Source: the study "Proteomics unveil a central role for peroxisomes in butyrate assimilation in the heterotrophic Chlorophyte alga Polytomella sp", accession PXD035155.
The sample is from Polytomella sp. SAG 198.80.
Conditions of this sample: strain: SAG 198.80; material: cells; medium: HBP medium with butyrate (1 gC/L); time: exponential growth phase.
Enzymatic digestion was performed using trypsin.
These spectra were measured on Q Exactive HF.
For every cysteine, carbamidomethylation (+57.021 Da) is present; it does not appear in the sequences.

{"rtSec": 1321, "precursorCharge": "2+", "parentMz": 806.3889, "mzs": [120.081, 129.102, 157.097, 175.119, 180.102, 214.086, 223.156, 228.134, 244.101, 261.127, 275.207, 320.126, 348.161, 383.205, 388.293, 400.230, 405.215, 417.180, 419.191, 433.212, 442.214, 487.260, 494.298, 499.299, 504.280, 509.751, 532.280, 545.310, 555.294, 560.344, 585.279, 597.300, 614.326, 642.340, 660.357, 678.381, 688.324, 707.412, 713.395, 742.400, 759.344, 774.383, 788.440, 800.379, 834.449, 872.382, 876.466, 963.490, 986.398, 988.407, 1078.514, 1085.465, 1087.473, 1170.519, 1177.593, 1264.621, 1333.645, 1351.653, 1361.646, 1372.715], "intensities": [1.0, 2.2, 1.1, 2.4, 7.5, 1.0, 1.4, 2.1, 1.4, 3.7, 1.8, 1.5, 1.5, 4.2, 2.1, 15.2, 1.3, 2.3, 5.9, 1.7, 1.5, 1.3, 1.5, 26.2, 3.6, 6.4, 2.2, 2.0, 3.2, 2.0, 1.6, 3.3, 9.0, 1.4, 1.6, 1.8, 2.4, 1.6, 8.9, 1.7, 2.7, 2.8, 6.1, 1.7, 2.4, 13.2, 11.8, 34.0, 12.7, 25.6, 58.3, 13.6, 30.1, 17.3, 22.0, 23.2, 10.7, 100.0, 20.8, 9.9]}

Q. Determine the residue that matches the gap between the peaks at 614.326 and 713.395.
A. A residue mass of 99.068, that of valine (V), matches the observed gap of 99.069.

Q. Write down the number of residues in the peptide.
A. The peptide has 14 residues.

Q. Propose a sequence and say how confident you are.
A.
#1 LM[Oxidation]SSVDSYVDVPQR 0.99

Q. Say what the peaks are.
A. 175.119 y1, 261.127 b2, 348.161 b3, 383.205 y3-NH3, 400.230 y3, 417.180 b4-H2O, 499.299 y4, 597.300 y5-NH3, 614.326 y5, 713.395 y6, 876.466 y7, 963.490 y8, 1078.514 y9, 1177.593 y10, 1264.621 y11, 1333.645 y12-H2O, 1351.653 y12

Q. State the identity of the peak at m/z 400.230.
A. m/z 400.230 represents y3, namely the last 3 residues (PQR), charge 1+.